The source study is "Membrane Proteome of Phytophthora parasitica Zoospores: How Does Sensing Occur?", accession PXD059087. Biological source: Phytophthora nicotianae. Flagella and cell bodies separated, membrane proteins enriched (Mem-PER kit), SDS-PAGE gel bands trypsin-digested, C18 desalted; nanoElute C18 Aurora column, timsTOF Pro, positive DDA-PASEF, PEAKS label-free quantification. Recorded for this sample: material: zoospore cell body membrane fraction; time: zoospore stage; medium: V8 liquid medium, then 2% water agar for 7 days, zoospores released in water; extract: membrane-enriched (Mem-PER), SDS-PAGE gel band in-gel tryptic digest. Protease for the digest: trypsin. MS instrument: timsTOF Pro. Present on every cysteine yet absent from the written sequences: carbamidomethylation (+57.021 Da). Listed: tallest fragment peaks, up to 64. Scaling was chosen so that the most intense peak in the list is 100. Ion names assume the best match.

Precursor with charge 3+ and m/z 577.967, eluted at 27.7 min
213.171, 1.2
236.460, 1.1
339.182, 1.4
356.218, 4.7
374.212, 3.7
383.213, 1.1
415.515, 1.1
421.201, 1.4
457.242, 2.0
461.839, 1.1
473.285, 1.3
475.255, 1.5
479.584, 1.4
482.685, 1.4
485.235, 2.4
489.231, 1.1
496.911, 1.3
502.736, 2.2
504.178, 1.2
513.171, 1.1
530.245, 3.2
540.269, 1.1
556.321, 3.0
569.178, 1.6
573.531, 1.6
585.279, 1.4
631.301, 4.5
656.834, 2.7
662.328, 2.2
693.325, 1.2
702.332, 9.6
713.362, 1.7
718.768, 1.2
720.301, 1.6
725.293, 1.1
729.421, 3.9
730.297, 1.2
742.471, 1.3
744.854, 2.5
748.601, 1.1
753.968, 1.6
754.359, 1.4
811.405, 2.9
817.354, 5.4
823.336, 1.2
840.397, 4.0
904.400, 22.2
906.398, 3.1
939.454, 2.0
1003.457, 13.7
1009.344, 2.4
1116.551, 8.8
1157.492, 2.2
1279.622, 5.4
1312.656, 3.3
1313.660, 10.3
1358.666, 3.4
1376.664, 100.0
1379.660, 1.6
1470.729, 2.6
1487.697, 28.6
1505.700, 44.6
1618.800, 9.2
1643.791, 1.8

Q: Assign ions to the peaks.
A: 383.213 y3 +AHR | 530.245 y4 +M(+15.99) | 631.301 y5 +T | 702.332 y6 +A | 817.354 y7 +D | 904.400 y8 +S | 1003.457 y9 +V | 1116.551 y10 +L | 1279.622 y11 +Y | 1376.664 y12 +P | 1505.700 y13 +E | 1618.800 y14 +L | 540.269 y14^3 | 356.218 b3 +LLE | 729.421 b6 +PYL | 840.397 y8-CH4SO | 1358.666 y12-H2O | 1487.697 y13-H2O | 744.854 y13-NH3^2

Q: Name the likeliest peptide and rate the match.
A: LLEPYLVSDATM(+15.99)AHR
Match confidence: secure, 99%
Runners-up: none found